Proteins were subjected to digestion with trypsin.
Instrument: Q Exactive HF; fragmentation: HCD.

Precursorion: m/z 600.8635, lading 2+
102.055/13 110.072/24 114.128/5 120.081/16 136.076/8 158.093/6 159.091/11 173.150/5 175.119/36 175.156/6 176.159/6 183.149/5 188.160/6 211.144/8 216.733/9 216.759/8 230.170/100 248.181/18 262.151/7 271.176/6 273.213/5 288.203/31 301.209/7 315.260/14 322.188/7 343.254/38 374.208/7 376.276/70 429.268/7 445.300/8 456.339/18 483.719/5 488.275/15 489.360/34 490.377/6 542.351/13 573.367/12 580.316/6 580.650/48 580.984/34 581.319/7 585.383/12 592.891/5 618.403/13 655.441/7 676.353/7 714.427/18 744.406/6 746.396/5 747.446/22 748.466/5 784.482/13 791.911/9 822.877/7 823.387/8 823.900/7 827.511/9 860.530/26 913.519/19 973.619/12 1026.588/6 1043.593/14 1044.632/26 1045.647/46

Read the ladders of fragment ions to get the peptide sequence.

Precursor m/z 600.8635 at 2+ works out to 1199.712 Da neutral mass.

Stepping through the b ions from the N-terminus, beginning from a proton (1.007):
b1 301.209: +300.202 = A with the terminal +229.16
b2 429.268: +128.059 = Q
b3 542.351: +113.083 = L/I
b4 655.441: +113.090 = L/I
b5 784.482: +129.041 = E
b6 913.519: +129.037 = E
b7 1026.588: +113.069 = L/I
From the end of the b ladder to the whole peptide (MH+, less water): 156.12 = R

So the match is (+229.16)-AQLLEELR, and its mass works out to 1199.708 Da. Caveat: nothing in these steps tells L from I.

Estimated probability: 99%
Marked peaks:
102.055  E immonium
158.093  y1-NH3
175.119  y1
230.170  whole tag
271.176  y2-NH3
273.213  a1
288.203  y2
301.209  b1
429.268  b2
542.351  b3
655.441  b4
784.482  b5
913.519  b6
1026.588  b7